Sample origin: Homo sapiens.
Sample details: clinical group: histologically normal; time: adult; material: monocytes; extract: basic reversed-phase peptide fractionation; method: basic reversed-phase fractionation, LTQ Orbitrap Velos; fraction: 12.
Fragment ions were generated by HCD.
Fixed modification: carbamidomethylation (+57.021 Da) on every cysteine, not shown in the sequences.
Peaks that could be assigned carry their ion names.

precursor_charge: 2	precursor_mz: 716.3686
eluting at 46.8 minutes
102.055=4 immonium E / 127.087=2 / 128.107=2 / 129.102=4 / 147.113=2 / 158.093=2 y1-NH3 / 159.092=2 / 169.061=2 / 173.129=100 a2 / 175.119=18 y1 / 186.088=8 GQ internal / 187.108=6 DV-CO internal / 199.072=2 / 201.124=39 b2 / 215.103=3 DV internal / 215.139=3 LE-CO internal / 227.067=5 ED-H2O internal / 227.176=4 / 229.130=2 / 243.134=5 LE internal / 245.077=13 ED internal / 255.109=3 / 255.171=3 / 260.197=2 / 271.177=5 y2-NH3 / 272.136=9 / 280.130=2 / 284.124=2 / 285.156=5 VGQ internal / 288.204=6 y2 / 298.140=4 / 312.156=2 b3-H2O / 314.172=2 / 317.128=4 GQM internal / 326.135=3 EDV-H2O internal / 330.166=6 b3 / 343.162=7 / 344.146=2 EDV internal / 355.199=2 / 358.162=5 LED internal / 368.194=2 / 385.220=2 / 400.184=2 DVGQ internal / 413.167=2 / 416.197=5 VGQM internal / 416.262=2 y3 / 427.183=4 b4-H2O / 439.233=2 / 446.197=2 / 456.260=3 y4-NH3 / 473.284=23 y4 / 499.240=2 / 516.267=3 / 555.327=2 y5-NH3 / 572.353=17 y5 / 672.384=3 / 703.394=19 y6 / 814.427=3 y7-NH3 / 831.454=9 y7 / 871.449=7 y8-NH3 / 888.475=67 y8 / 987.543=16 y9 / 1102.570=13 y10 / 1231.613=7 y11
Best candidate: SLEDVGQMVGQIR
How sure: confident
Modifications: none; Molecular formula: C59H102N18O21S; Monoisotopic mass: 1430.7188 Da; Error: +2.7 ppm; Share of listed intensity explained: 85%; Bonds covered: 11 of 12; Source protein: Pyrin (MEFV, O15553); Location: 483-495; Observed mass: 1430.723 Da; Residues whose order the peaks leave open: S1-L2